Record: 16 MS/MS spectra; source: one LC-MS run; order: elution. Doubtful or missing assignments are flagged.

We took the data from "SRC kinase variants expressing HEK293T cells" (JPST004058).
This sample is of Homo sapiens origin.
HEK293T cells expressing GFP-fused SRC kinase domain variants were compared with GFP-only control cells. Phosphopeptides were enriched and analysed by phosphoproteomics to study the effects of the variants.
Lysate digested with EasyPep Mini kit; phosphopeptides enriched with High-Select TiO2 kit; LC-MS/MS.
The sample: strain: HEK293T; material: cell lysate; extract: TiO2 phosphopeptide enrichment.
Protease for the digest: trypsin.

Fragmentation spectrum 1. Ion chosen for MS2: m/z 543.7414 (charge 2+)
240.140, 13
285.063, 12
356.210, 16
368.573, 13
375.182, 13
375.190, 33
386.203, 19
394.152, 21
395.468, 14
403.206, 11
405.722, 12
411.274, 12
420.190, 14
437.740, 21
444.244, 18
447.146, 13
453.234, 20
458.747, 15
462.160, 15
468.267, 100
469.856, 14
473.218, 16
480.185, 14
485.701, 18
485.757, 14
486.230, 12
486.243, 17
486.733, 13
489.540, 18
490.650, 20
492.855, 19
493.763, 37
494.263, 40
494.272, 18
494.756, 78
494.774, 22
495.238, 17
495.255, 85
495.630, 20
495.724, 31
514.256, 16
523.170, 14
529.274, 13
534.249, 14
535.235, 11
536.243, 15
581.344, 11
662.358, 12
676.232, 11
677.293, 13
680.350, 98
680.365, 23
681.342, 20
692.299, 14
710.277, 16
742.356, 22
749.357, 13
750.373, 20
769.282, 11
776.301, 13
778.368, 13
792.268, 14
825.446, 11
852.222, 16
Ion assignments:
- 468.267: y4
- 680.350: y6 +PD
- 676.232: b6
- 749.357: y7-H3PO4
- 375.190: y7-H3PO4++
- 494.756: p-H3PO4++
- 535.235: p-NH3++
- 495.255: p-H3PO4++ M+1
Putative peptide: (-17.03)-QKS(+79.97)PDGVHR 99%
Error: +2.5 ppm | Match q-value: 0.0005 | Protein: Histone-lysine N-methyltransferase 2B (KMT2B, Q9UMN6) | Taxon: Homo sapiens

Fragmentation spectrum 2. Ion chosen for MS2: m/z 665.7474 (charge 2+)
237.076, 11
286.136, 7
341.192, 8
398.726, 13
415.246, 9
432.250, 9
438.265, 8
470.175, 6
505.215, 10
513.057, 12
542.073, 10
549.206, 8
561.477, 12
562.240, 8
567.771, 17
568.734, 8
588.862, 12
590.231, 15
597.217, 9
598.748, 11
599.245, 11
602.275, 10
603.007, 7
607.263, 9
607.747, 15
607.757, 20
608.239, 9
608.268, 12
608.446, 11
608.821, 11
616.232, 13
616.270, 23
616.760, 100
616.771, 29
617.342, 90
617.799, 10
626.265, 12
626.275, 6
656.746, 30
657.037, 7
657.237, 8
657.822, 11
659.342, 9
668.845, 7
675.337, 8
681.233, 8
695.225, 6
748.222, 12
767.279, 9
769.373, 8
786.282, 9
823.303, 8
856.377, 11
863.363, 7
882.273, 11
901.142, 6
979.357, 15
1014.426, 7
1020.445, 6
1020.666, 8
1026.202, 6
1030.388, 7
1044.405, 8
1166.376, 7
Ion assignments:
- 823.303: y7
- 341.192: b3 +RPS
- 882.273: b6 +S(+79.97)MY(+79.97)
- 979.357: y9-H3PO4
- 1166.376: b10-H2O
- 616.760: p-H3PO4++
- 656.746: p-H2O++
- 657.237: p-NH3++
- 542.073: S(+79.97)MY(+79.97) internal
Putative peptide: RPSS(+79.97)MY(+79.97)STGGK 65%; RPS(+79.97)SMY(+79.97)STGGK 10%; RPSSMY(+79.97)S(+79.97)TGGK 5%

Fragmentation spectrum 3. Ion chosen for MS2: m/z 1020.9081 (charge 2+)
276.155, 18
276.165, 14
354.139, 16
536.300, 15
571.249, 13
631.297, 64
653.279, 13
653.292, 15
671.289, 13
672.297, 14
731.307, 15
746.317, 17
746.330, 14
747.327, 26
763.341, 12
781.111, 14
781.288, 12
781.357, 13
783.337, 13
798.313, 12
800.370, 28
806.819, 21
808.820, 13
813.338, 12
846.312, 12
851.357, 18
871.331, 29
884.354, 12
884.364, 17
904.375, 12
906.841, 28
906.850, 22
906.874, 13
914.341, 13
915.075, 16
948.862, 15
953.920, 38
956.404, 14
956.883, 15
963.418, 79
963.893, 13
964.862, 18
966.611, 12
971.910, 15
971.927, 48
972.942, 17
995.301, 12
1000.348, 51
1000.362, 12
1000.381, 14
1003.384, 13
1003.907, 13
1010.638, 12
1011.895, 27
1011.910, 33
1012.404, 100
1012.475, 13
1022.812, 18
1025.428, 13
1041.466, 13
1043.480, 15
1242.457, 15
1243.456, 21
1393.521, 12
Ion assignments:
- 276.155: y2 +EK
- 631.297: y5 +PEE
- 746.317: y6 +D
- 1000.348: y8 +SS(+79.97)
- 1242.457: y10 +NQ
- 806.819: y13++ +NQQ
- 871.331: y14++ +E
- 906.850: y15++ +A
- 671.289: b6
- 1041.466: b9 +QNQ
- 653.292: b6-H2O
- 781.357: b7-H2O
- 971.910: p-H3PO4++
- 1011.895: p-H2O++
- 1012.404: p-NH3++
- 1243.456: y10 M+1
Putative peptide: EVAENQQNQSS(+79.97)DPEEEK 65%; EVAENQQNQS(+79.97)SDPEEEK 30%
Protein: Band 4.1-like protein 2 (EPB41L2, O43491) | Taxon: Homo sapiens

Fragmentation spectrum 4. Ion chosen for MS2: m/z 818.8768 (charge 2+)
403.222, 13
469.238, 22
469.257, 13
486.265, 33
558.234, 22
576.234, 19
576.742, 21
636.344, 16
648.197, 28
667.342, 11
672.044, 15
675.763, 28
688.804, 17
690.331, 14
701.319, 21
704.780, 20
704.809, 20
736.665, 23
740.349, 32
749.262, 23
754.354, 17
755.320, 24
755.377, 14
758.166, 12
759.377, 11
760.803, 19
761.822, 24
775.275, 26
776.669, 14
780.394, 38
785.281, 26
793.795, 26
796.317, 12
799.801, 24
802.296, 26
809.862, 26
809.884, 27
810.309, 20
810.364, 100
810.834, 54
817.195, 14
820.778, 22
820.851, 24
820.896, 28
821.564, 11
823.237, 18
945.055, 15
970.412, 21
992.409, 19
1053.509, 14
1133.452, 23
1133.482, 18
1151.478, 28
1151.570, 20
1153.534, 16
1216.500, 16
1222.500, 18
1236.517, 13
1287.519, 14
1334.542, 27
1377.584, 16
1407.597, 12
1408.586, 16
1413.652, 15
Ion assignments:
- 403.222: y4
- 667.342: y6 +YT
- 1151.478: y10
- 576.234: y10++
- 1222.500: y11 +A
- 1407.597: y13 +GQ
- 486.265: b5
- 970.412: b9
- 1133.452: b10 +Y
- 688.804: b13++ +TAA
- 469.238: b5-NH3
- 558.234: b10-H2O++
- 1216.500: b11-H2O
- 1287.519: b12-H2O
- 809.862: p-H2O++
- 810.364: p-NH3++
Putative peptide: KTGQAPGY(+79.97)SYTAANK 85%; KTGQAPGYS(+79.97)YTAANK 10%
Error: +5.9 ppm | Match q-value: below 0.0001 | Protein: Cytochrome c (CYCS, P99999) | Taxon: Homo sapiens

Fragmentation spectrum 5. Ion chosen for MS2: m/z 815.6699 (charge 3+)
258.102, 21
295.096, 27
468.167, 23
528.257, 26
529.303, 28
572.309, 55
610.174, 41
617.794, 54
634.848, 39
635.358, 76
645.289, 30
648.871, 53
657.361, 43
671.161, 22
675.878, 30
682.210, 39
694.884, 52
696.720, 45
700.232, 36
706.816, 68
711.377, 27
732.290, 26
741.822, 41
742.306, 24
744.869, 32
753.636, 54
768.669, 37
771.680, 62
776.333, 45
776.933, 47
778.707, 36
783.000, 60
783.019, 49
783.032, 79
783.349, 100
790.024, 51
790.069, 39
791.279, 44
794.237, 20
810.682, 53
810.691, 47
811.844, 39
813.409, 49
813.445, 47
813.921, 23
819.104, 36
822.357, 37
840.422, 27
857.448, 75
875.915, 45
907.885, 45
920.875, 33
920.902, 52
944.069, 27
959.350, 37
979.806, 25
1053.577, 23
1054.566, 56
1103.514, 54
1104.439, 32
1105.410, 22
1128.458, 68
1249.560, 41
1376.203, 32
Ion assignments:
- 529.303: y5
- 857.448: y8 +QEA
- 1053.577: y10 +PV
- 634.848: y12++ +SK
- 813.409: y16++
- 696.720: b12++
- 711.377: y7-H2O
- 840.422: y8-NH3
- 468.167: b4-H3PO4
- 783.019: p-H3PO4+++
- 783.349: p-H3PO4+++ M+1
Putative peptide: HTS(+79.97)C(+57.02)S(+79.97)SAGNDSKPVQEAPSVAR 15%; HT(+79.97)SC(+57.02)S(+79.97)SAGNDSKPVQEAPSVAR 15%; HTS(+79.97)C(+57.02)SS(+79.97)AGNDSKPVQEAPSVAR 15%; HT(+79.97)SC(+57.02)SS(+79.97)AGNDSKPVQEAPSVAR 15%

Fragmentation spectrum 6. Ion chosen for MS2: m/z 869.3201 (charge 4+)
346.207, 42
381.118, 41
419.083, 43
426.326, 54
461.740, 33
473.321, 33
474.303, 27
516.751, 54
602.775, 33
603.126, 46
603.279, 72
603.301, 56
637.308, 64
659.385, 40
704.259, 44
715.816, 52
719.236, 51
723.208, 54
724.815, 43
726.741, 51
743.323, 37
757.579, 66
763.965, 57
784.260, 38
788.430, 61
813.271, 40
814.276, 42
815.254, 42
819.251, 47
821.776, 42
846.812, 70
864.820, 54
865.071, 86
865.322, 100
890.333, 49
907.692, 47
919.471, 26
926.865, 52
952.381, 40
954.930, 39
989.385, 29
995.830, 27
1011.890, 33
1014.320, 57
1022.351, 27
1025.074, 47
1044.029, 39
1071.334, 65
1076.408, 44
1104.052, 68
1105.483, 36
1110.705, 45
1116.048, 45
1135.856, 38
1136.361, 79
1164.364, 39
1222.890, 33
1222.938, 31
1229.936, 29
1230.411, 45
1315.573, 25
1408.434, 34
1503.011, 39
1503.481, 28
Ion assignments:
- 659.385: y5
- 788.430: y6 +E
- 516.751: y8++ +DE
- 602.775: y10++ +GD
- 724.815: y12++ +DE
- 1011.890: y18++
- 1076.408: y19++ +E
- 952.381: y25+++
- 726.741: b11++
- 784.260: b12++ +D
- 1071.334: b18++
- 1135.856: b19++ +E
- 757.579: b19+++
- 1164.364: b20++ +G
- 1408.434: b24++
- 1044.029: b26+++ +WK
- 1315.573: y11-H2O
- 715.816: y12-H2O++
- 864.820: p-H2O++++
- 865.071: p-NH3++++
- 865.322: p-NH3++++ M+1
- 1136.361: b19++ M+1
Putative peptide: Y(+79.97)C(+57.02)SEHSVNEHEDGDGDDDEGDDEEWKPTK 65%; YC(+57.02)SEHS(+79.97)VNEHEDGDGDDDEGDDEEWKPTK 15%; YC(+57.02)S(+79.97)EHSVNEHEDGDGDDDEGDDEEWKPTK 10%
Protein: Chromosome-associated kinesin KIF4A (KIF4A, O95239) | Taxon: Homo sapiens

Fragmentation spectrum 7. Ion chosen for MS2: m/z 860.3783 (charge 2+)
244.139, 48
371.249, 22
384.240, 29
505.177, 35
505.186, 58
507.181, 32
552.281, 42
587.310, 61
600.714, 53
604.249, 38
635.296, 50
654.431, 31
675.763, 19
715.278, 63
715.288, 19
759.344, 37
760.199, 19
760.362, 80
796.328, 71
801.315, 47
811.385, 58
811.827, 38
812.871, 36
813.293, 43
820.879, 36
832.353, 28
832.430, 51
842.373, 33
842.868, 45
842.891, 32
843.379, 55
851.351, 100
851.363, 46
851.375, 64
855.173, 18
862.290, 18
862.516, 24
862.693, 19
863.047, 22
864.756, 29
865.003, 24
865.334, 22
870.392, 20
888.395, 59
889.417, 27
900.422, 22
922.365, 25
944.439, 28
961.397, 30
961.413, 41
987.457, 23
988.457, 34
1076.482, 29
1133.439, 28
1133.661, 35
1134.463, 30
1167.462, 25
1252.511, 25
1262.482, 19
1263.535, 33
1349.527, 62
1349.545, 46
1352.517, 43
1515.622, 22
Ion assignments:
- 505.177: y3 +Y(+79.97)SR
- 604.249: y4 +V
- 832.353: y6 +VE
- 961.397: y7 +E
- 1133.439: y9 +GD
- 1262.482: y10 +E
- 1349.527: y11 +S
- 796.328: y13++ +EI
- 587.310: b5
- 759.344: b7 +GD
- 888.395: b8 +E
- 987.457: b9 +V
- 244.139: y2-H2O
- 715.278: y5-H2O
- 870.392: b8-H2O
- 811.385: p-H3PO4++
- 851.375: p-H2O++
Putative peptide: KEISEGDEVEVY(+79.97)SR 99%
Error: +1.2 ppm | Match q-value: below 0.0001 | Protein: RNA-binding protein FXR1 (FXR1, P51114) | Taxon: Homo sapiens

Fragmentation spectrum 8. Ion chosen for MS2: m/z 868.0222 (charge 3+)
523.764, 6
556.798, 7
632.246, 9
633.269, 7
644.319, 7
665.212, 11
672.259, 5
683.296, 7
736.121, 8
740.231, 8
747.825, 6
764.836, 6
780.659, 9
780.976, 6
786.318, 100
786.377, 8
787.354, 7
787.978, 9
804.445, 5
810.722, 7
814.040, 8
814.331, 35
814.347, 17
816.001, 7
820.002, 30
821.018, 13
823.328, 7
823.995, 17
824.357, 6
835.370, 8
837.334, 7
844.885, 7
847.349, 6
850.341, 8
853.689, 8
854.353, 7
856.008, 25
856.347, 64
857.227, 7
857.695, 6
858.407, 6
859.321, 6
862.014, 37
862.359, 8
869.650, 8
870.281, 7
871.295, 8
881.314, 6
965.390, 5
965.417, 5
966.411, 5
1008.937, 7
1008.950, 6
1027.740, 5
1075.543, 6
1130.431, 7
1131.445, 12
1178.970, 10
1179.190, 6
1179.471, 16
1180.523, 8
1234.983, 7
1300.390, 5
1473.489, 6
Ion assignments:
- 683.296: y12++
- 764.836: y13++ +Y
- 965.417: y17++
- 1008.937: y18++ +S
- 1130.431: y19++ +Y(+79.97)
- 1178.970: y20++ +P
- 786.318: y20+++
- 820.002: y21+++ +T
- 804.445: y7-H3PO4
- 1180.523: y21-H3PO4++
- 835.370: p-H3PO4+++
- 862.014: p-H2O+++
- 862.359: p-NH3+++
- 1179.471: y20++ M+1
Putative peptide: GSTPY(+79.97)SQDSAYSSSTTSTS(+79.97)FKPR 20%; GSTPY(+79.97)SQDSAYSSSTTS(+79.97)TSFKPR 15%; GSTPY(+79.97)SQDSAY(+79.97)SSSTTSTSFKPR 15%; GSTPY(+79.97)SQDSAYSSSTTST(+79.97)SFKPR 10%

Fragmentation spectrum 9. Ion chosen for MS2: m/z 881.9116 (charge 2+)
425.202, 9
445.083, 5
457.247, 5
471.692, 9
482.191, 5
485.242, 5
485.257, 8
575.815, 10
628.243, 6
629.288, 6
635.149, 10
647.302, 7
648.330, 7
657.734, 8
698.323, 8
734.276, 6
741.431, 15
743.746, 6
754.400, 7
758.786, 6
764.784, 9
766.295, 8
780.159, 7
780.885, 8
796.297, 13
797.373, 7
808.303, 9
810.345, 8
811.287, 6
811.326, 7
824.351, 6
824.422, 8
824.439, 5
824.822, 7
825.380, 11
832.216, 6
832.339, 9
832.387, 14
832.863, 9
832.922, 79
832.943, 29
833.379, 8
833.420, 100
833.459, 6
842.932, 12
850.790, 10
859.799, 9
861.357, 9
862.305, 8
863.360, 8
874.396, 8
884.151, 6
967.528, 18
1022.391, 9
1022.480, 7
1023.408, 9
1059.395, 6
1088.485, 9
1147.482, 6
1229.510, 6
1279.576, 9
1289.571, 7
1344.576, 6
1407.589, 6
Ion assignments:
- 741.431: y7
- 967.528: y9 +PE
- 1407.589: y13
- 485.242: b4
- 629.288: b6 +GS
- 796.297: b7 +S(+79.97)
- 1022.391: b9 +PE
- 698.323: b7-H3PO4
- 457.247: a4
- 832.922: p-H3PO4++
- 833.420: p-H3PO4++ M+1
Putative peptide: ARQEGSS(+79.97)PEPVEGLAR 80%; ARQEGS(+79.97)SPEPVEGLAR 5%
Protein: Bcl-2-binding component 3, isoforms 1/2 (BBC3, Q9BXH1) | Taxon: Homo sapiens

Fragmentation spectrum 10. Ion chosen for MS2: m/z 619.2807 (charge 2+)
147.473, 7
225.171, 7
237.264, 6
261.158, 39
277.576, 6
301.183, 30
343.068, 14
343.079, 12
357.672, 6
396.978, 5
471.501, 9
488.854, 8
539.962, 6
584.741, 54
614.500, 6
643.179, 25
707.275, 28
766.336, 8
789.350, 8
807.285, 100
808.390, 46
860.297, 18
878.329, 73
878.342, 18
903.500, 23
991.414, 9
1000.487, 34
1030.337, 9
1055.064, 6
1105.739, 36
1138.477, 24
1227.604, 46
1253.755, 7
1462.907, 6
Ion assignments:
- 807.285: y6
- 878.329: y7 +A
- 991.414: y8 +L
- 1138.477: y9 +F
Putative peptide: VFLATNSDY(+79.97)K 90%
Error: +3.3 ppm | Protein: Cytosolic purine 5'-nucleotidase (NT5C2, P49902) | Taxon: Homo sapiens

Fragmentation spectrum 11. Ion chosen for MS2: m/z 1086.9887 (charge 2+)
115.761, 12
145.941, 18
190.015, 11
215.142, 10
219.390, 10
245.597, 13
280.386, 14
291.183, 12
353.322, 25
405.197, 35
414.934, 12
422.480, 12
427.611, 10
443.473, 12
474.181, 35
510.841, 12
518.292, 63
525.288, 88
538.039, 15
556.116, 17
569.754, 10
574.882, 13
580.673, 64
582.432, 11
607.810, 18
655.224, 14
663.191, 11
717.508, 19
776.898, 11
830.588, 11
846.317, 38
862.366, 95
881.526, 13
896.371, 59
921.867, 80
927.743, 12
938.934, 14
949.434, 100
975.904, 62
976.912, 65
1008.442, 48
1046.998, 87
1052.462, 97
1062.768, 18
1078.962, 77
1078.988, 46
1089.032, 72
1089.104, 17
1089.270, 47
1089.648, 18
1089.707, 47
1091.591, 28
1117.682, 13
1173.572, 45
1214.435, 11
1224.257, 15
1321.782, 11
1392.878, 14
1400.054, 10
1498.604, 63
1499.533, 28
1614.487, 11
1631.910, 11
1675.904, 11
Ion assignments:
- 405.197: y3 +EEK
- 518.292: y4 +L
- 949.434: y8
- 1008.442: b9
Putative peptide: AVTSGHY(+79.97)VLSESQSELEEK 55%

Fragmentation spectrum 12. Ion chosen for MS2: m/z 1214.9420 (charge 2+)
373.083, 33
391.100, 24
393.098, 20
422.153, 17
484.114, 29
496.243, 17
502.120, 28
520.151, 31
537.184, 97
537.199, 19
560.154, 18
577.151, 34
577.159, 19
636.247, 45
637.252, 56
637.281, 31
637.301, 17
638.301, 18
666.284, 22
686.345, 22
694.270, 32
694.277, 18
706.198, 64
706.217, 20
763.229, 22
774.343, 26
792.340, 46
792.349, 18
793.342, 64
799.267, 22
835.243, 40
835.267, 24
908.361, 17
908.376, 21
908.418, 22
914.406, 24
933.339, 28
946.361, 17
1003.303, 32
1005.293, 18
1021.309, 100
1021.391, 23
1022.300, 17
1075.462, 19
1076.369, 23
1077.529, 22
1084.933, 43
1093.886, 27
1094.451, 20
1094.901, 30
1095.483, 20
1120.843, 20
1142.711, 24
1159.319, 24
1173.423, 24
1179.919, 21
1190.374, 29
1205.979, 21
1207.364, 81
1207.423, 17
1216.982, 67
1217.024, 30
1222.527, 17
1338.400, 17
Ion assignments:
- 577.151: y4
- 706.198: y5 +E
- 835.243: y6 +E
- 1021.309: y8 +GE
- 1207.364: y10 +GE
- 537.184: b4
- 636.247: b5 +V
- 792.340: b7 +GV
- 1222.527: b11
- 373.083: y2-H2O
- 502.120: y3-H2O
- 1003.303: y8-H2O
- 774.343: b7-H2O
- 1075.462: b10-H2O
- 422.153: YEE internal
Putative peptide: DYEEVGVDSVEGEGEEEGEEY(+79.97) 90%
Error: +2.3 ppm | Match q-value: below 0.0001

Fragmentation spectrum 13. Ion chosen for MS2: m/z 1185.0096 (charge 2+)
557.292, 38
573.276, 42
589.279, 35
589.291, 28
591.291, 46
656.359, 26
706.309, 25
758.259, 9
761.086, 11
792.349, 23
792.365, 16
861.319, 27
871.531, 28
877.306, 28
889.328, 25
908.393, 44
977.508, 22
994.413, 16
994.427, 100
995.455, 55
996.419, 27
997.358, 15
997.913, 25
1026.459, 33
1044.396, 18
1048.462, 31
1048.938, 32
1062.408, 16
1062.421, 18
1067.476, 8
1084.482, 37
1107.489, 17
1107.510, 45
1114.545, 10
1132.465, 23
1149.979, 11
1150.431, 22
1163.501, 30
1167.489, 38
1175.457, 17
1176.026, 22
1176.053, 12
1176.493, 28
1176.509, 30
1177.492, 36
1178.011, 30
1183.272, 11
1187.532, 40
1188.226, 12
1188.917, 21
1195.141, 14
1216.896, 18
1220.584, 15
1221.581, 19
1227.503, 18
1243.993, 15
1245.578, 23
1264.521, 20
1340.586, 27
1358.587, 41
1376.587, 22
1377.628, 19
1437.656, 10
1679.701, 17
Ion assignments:
- 591.291: y5
- 792.365: y7 +SN
- 994.413: y9 +SD
- 1107.510: y10 +L
- 1220.584: y11 +L
- 1679.701: y14 +Y(+79.97)ES
- 997.913: y17++ +VDT
- 1048.462: y18++ +T
- 589.279: b6
- 1062.408: b9 +TY(+79.97)E
- 573.276: y5-H2O
- 1044.396: b9-H2O
- 1176.026: p-H2O++
- 1176.493: p-NH3++
- 1221.581: y11 M+1
Putative peptide: TTATVDTY(+79.97)ESLLSDSNSNQSR 98%
Error: -0.9 ppm | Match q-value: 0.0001 | Protein: DENN domain-containing protein 4C (DENND4C, Q5VZ89) | Taxon: Homo sapiens

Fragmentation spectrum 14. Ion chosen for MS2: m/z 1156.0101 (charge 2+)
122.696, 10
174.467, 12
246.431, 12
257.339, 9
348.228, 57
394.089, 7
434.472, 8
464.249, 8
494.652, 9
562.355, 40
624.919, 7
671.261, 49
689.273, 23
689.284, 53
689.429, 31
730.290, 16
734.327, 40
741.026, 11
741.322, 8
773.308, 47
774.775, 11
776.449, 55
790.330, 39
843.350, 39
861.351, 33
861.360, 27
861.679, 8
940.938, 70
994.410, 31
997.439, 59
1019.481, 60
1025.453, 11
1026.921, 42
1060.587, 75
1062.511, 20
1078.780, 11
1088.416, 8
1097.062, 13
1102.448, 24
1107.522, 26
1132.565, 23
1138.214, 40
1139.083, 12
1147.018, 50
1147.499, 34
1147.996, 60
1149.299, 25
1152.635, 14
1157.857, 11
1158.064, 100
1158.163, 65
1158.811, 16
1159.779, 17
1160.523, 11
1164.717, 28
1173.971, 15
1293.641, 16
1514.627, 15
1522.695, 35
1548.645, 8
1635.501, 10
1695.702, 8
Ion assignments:
- 689.429: y6
- 776.449: y7 +S
- 1019.481: y8 +Y(+79.97)
- 1132.565: y9 +I
- 997.439: y17++
- 689.273: b6
- 790.330: b7 +T
- 861.360: b8 +A
- 671.261: b6-H2O
- 843.350: b8-H2O
- 1147.018: p-H2O++
- 1147.499: p-NH3++
- 1147.996: p-NH3++ M+1
Putative peptide: TSEDQQTAC(+57.02)GTIY(+79.97)SQTLSIK 90%
Error: -1.3 ppm | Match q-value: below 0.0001 | Protein: Mitotic checkpoint serine/threonine-protein kinase BUB1 beta (BUB1B, O60566) | Taxon: Homo sapiens

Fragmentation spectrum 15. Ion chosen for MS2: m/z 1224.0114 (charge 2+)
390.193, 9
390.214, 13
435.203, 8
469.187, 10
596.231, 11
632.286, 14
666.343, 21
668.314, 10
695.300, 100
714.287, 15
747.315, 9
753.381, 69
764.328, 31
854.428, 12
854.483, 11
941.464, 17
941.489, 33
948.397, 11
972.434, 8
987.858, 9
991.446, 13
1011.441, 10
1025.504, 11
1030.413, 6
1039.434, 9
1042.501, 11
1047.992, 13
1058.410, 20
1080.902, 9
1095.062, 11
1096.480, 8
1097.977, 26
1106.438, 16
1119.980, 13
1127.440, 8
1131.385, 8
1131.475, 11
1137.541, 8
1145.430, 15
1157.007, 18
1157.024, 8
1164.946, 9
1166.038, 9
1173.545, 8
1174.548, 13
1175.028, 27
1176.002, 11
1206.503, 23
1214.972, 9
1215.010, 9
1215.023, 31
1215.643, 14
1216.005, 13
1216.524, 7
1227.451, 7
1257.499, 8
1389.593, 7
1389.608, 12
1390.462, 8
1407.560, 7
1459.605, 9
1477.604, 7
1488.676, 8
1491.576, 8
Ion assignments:
- 390.193: y3 +QDK
- 666.343: y5 +LY
- 753.381: y6 +S
- 854.428: y7 +T
- 941.464: y8 +S
- 1042.501: y9 +T
- 1173.545: y10 +M
- 1389.608: y12 +SE
- 1488.676: y13 +V
- 1096.480: y19++
- 596.231: b6
- 695.300: b7 +V
- 1058.410: b10 +S(+79.97)PV
- 1145.430: b11 +S
- 1039.434: y18-NH3++
- 1131.475: y20-NH3++
- 764.328: b8-H3PO4
- 1127.440: b11-H2O
- 1175.028: p-H3PO4++
- 1215.010: p-H2O++
Putative peptide: (-17.03)-QGSPDQVS(+79.97)PVSEMTSTSLYQDK 90%
Error: -6.7 ppm | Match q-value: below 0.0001 | Protein: Microtubule-associated protein 1B (MAP1B, P46821) | Taxon: Homo sapiens

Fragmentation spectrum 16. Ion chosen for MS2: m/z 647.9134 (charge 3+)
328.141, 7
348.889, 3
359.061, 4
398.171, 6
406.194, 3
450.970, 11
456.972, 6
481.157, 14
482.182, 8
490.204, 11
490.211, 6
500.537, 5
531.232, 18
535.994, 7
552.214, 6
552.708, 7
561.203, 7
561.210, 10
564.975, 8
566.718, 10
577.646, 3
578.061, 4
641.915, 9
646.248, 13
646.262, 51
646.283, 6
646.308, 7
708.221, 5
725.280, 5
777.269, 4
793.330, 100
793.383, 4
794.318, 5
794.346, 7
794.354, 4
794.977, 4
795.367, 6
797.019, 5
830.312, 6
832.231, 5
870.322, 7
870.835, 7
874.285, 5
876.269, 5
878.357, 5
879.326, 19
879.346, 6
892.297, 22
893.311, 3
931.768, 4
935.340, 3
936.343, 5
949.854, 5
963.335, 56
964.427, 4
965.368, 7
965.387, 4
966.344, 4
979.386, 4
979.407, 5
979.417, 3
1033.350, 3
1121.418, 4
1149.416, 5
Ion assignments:
- 531.232: y3 +Y(+79.97)LR
- 646.262: y4 +D
- 793.330: y5 +F
- 979.407: y6 +W
- 490.204: y6++
- 830.312: y11++
- 777.269: b6
- 892.297: b7 +D
- 963.335: b8 +A
- 1149.416: b9 +W
- 870.322: y12-NH3++
- 874.285: b7-H2O
- 935.340: a8
- 1121.418: a9
- 641.915: p-H2O+++
- 359.061: Y(+79.97)D internal
Putative peptide: ANPHNY(+79.97)DAWFDY(+79.97)LR 90%
Error: -5.2 ppm | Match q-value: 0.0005 | Protein: Crooked neck-like protein 1 (CRNKL1, Q9BZJ0) | Taxon: Homo sapiens